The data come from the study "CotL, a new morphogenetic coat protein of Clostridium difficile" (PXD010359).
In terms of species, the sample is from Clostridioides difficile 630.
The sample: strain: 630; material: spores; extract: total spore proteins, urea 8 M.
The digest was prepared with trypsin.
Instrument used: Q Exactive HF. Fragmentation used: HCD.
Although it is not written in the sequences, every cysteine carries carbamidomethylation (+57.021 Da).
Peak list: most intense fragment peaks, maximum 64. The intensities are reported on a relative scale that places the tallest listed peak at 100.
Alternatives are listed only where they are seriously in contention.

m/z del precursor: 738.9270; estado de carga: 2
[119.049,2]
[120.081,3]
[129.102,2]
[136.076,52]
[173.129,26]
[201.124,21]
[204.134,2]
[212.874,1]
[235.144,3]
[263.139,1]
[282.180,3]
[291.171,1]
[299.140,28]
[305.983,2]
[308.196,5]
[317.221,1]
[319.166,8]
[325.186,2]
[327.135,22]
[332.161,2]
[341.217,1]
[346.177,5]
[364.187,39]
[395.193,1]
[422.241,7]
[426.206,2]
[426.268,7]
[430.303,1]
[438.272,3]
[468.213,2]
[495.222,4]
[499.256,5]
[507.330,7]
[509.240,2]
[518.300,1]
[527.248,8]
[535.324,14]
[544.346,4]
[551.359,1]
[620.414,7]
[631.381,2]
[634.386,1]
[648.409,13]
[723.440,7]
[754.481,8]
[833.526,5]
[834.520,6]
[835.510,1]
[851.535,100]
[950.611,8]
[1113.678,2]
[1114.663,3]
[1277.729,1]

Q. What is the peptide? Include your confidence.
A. SIYYVPPINLLGK [99%]

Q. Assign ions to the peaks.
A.
- 129.102: y1-H2O
- 136.076: Imm-Y
- 173.129: a2
- 201.124: b2
- 204.134: y2
- 235.144: int. YV-CO
- 263.139: int. YV
- 299.140: int. YY-CO
- 308.196: int. PPI
- 317.221: y3
- 325.186: int. PIN
- 327.135: int. YY
- 341.217: int. INL
- 346.177: b3-H2O
- 364.187: b3
- 422.241: int. PPIN
- 426.206: int. YYV
- 426.268: y8++
- 430.303: y4
- 438.272: int. PINL
- 499.256: a4
- 509.240: b4-H2O
- 527.248: b4
- 535.324: int. PPINL
- 544.346: y5
- 551.359: int. PINLL
- 648.409: int. PPINLL
- 754.481: y7
- 851.535: y8
- 950.611: y9

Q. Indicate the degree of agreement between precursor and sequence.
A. Calculated m/z 738.9267 implies an error of +0.4 ppm.

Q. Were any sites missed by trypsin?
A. Missed sites: 0.

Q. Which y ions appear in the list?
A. y2, y3, y4, y5, y7, y8 and y9.